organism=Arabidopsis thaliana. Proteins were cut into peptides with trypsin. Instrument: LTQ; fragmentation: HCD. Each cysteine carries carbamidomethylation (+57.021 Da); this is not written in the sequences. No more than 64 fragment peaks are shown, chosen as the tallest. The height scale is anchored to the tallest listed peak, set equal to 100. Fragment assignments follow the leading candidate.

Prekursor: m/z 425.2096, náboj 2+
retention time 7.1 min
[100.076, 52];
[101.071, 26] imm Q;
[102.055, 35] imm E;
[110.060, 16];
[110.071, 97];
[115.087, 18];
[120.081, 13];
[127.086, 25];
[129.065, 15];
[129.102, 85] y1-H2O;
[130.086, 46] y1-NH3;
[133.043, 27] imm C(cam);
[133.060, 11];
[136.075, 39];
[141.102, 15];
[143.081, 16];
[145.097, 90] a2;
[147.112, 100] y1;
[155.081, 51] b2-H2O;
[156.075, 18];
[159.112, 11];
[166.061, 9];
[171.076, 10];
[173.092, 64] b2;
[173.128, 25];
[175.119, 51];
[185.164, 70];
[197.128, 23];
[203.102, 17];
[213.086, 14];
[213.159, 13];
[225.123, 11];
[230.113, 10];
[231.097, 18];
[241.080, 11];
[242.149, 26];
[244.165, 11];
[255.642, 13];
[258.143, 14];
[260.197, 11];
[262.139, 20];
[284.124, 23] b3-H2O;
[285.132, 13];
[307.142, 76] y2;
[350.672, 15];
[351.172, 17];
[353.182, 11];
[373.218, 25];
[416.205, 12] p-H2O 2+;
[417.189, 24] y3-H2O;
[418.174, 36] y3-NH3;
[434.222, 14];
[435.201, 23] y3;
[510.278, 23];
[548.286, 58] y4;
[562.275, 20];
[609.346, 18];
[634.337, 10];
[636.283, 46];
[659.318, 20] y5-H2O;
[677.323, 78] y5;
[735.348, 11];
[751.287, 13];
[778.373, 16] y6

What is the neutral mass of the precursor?
848.405 Da; that is (m/z − 1.00728) times 2.

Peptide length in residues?
A total of 7 residues.

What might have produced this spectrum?
ATELQCK
Estimated confidence: near certain, 99%

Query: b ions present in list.
b2.

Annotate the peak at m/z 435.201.
The m/z 435.201 peak is y3, meaning the last 3 residues (QCK), charge 1+.

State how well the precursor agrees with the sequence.
theoretical_mz=425.2104; error=-1.8 ppm.

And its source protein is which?
Ribonuclease TUDOR 2 (TSN2, Q9FLT0), residues 353 to 359 (shared; other genes: 1).